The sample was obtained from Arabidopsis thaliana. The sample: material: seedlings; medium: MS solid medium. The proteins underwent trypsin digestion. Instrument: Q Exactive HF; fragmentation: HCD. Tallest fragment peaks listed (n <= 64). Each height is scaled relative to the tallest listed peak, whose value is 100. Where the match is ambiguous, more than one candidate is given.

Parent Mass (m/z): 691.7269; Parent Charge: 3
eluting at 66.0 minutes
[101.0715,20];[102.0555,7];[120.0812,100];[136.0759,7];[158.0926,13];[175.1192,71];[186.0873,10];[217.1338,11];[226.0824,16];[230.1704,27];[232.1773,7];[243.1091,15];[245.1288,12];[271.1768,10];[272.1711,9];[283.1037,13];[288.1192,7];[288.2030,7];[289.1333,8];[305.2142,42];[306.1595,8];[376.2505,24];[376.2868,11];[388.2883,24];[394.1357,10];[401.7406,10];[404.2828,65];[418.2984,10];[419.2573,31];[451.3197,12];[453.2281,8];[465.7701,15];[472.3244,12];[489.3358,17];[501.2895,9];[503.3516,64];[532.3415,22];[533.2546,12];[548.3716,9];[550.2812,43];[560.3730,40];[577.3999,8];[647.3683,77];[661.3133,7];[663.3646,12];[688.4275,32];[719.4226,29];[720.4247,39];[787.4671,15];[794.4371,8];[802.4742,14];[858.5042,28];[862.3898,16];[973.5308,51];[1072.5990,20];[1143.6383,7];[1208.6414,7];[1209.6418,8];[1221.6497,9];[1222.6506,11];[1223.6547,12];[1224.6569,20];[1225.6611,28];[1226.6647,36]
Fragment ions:
175.1192	y(1)
288.2030	y(2)
472.3244	y(4)
787.4671	y(7)
858.5042	y(8)
973.5308	y(9)
1072.5990	y(10)
1143.6383	y(11)
404.2828	b(1)
503.3516	b(2)
560.3730	b(3)
688.4275	b(4)
802.4742	b(5)
158.0926	y(1)-NH3
271.1768	y(2)-NH3
376.2868	a(1)
288.1192	internal SEA
101.0715	imm(Q)
102.0555	imm(E)
305.2142	cleaved tag
Best match: [TMTpro]-VVGQNQAVN[Deamidated]AVSEAILR
Assignment confidence: 99%
Modified residues: a TMTpro tag on the N-terminus and deamidation on N9; Calculated mass: 2072.1551 Da; Error: +1.8 ppm; Share of listed intensity explained: 39%; Neutral mass: 2072.159 Da; Residues the ladder does not order: V11-E13, A14-I15